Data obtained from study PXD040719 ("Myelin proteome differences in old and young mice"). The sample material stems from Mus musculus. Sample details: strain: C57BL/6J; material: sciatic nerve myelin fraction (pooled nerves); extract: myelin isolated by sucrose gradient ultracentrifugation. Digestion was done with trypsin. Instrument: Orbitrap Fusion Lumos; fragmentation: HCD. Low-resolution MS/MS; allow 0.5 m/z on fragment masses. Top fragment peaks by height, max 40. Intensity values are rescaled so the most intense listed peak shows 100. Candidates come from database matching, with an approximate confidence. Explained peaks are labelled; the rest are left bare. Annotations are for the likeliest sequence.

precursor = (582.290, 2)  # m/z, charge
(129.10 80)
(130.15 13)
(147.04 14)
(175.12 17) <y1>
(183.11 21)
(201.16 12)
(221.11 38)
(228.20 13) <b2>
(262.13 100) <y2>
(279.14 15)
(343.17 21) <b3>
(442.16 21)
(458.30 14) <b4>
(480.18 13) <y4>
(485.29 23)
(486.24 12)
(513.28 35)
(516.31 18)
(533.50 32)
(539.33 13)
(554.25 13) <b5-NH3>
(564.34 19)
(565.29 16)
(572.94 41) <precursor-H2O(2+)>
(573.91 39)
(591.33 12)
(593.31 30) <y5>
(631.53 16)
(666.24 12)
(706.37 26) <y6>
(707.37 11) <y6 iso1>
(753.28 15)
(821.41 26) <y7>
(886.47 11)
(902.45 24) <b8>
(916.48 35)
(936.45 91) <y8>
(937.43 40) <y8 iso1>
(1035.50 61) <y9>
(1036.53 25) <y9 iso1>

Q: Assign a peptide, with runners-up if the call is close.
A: KVDDIICDSR (99%)

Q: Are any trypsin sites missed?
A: Missed after K1; count 1.

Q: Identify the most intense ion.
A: The identity of the m/z 262.13 peak is y2: the last 2 residues (SR), charge 1+.

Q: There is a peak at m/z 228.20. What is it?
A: That peak, m/z 228.20, is b2: the first 2 residues (KV), charge 1+.

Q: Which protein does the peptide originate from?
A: Laminin subunit beta-1 (Lamb1, P02469), residues 184 to 193.